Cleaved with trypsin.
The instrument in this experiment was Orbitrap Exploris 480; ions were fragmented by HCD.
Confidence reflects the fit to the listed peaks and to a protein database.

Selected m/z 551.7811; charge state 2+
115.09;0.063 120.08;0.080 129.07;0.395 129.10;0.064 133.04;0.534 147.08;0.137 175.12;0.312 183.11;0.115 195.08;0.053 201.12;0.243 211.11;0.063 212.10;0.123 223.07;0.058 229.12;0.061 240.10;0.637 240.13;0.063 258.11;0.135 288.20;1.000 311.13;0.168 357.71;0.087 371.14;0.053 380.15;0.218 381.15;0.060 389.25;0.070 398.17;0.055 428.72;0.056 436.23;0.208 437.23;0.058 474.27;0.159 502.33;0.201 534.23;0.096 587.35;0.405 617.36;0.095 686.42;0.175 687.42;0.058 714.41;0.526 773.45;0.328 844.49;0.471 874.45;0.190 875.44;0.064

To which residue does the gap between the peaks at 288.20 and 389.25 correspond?
A residue mass of 101.05, that of threonine (T), matches the observed gap of 101.05.

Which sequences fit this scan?
#1 EVC(cam)PDLTIR (confidence 0.99)

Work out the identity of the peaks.
133.04 = immonium C(cam), 175.12 = y1, 201.12 = a2, 211.11 = b2-H2O, 229.12 = b2, 288.20 = y2, 357.71 = y6++, 371.14 = b3-H2O, 389.25 = y3, 428.72 = y7-H2O++, 502.33 = y4, 617.36 = y5, 714.41 = y6, 874.45 = y7
Probably mixed in: EQASVIADIR, charge 2, m/z 551.30; its peaks: 258.11 = b2, 474.27 = y4, 587.35 = y5, 686.42 = y6, 773.45 = y7, 844.49 = y8